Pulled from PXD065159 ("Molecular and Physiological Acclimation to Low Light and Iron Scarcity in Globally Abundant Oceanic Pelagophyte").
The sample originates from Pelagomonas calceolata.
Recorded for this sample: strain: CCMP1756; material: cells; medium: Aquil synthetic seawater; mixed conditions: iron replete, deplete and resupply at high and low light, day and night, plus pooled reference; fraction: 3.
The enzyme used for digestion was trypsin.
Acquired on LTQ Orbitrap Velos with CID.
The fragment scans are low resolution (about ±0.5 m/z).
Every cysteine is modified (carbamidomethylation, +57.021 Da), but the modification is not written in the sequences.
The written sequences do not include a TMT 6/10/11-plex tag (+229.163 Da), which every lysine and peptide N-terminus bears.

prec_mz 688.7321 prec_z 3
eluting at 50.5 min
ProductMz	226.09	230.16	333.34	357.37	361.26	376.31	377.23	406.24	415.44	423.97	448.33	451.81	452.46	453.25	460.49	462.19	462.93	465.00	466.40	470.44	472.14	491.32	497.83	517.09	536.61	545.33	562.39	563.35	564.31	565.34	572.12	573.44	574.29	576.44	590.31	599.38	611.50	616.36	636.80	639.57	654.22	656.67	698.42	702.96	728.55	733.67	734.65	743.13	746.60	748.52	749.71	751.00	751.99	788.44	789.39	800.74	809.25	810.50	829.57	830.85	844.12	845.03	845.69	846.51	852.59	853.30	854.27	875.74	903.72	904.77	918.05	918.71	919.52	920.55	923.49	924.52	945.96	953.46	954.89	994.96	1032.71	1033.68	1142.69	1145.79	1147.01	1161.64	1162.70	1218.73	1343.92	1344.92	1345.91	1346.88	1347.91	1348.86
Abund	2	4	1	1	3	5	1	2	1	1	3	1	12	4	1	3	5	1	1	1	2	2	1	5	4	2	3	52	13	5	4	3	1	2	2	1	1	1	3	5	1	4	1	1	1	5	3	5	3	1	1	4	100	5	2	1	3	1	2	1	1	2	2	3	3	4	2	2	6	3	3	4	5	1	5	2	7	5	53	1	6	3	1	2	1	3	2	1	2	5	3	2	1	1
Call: MSDPQMIEGIKK (0.99)
Modified residues: only the fixed ones | Error: +0.8 ppm | Intensity explained: 30% | Cleavages seen: 8 of 11 | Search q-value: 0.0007 | Observed mass: 2063.174 Da | Residues the ladder does not order: P4-Q5, I7-E8, G9-I10
Peaks accounted for:
m/z 376.31: y1 +K
m/z 733.67: y2 +K
m/z 903.72: y4 +GI
m/z 452.46: y4++
m/z 1145.79: y6 +IE
m/z 573.44: y6++
m/z 809.25: y10++
m/z 852.59: y11++ +S
m/z 361.26: b1 +M
m/z 448.33: b2 +S
m/z 563.35: b3 +D
m/z 788.44: b5 +PQ
m/z 919.52: b6 +M
m/z 1161.64: b8 +IE
m/z 845.03: b11++ +GIK
m/z 377.23: y1 isotope
m/z 564.31: b3 isotope
m/z 734.65: y2 isotope
m/z 789.39: b5 isotope
m/z 904.77: y4 isotope
m/z 920.55: b6 isotope
m/z 1162.70: b8 isotope